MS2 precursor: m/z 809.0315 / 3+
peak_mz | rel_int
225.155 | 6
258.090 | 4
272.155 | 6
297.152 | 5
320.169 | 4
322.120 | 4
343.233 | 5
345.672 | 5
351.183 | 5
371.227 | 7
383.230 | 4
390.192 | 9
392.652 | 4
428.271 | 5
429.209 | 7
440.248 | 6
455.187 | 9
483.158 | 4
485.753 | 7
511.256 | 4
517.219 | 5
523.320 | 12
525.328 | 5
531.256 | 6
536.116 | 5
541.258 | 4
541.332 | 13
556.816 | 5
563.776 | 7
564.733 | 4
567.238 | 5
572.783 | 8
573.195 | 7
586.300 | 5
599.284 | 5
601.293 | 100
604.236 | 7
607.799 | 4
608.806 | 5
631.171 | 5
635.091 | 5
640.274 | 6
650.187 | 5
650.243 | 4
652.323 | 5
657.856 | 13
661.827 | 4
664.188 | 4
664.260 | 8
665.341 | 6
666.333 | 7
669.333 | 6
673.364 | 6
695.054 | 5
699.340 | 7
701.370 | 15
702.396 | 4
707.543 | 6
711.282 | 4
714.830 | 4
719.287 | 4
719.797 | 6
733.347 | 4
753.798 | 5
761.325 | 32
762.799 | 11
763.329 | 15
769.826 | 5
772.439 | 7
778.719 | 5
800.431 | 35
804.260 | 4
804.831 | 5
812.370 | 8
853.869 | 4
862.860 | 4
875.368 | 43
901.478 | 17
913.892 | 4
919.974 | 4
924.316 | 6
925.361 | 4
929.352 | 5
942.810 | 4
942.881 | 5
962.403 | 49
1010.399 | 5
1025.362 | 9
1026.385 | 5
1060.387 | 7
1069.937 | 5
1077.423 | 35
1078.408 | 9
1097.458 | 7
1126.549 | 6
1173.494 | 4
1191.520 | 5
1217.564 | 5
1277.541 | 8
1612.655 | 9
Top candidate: TLGVGLC(cam)VTSC(cam)SLDSNC(cam)PNDQK (0.99)
Mods: carbamidomethylation on C7, carbamidomethylation on C11 and carbamidomethylation on C17
Molecular formula: C96H161N29O38S3
Explained intensity: 54%
Cleavages seen: 14 of 21
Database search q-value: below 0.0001
Protein: Perlwapin-like isoform X1 (LOC113077916, A0A6P6N9S7)
Order taken from the database: T1-G3, G5-L6, S12-L13, P18-N19, D20-K22
Fragment assignments: internal C(cam)P (258.090) | b3 (272.155) | a4 (343.233) | b4 (371.227) | y3 (390.192) | internal PNDQ (455.187) | b6-H2O (523.320) | b6 (541.332) | y5 (601.293) | a7 (673.364) | b7 (701.370) | y12^2 (719.287) | y13-H2O^2 (753.798) | y6 (761.325) | y13^2 (762.799) | a8 (772.439) | b8 (800.431) | y15-H2O^2 (853.869) | y15^2 (862.860) | y7 (875.368) | b9 (901.478) | y16^2 (942.881) | y8 (962.403) | y9-NH3 (1060.387) | y9 (1077.423) | y20-NH3^2 (1097.458) | y10-NH3 (1173.494) | b12-H2O (1217.564) | y11 (1277.541)

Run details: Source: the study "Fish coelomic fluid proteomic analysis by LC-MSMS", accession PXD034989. Digest: trypsin. The data come from timsTOF Pro.